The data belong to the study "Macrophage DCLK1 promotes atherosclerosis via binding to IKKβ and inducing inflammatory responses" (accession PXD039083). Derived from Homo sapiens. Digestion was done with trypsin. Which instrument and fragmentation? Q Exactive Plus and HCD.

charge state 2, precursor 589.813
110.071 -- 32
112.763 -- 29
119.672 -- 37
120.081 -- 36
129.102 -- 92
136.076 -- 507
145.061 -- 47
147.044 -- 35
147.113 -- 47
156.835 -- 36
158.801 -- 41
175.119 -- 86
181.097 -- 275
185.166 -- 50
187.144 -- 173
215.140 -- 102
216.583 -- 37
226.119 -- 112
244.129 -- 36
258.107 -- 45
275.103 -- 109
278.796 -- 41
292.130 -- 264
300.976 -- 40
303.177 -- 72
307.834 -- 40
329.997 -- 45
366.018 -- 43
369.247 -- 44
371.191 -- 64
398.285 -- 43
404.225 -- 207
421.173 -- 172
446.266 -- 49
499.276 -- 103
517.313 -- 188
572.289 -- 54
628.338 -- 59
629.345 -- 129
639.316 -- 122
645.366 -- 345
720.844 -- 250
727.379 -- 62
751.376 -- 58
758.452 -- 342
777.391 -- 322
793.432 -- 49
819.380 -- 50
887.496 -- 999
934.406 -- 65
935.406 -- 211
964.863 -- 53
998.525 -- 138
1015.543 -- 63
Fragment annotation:
  175.119 y1 +R
  303.177 y3 +AG
  404.225 y4 +T
  517.313 y5 +I
  645.366 y6 +Q
  758.452 y7 +L
  887.496 y8 +E
  1015.543 y9 +Q
  292.130 b2 +YQ
  421.173 b3 +E
  628.338 y6-NH3
  998.525 y9-NH3
  499.276 y9-H2O^2
  275.103 b2-NH3
  187.144 int IT-CO
  215.140 int IT
  258.107 int QE
  371.191 int QEL
  136.076 imm. Y
Proposed peptide: YQELQITAGR (prob. 99%)
PTMs: none | Formula: C51H83N15O17 | Theoretical neutral mass: 1177.6091 Da | Share of listed intensity explained: 60% | Bond coverage: 8 of 9 | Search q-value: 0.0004 | From protein: Keratin, type II cytoskeletal 1b (KRT77, Q7Z794) | Protein positions: 361-370 | Residues whose order the peaks leave open: A8-G9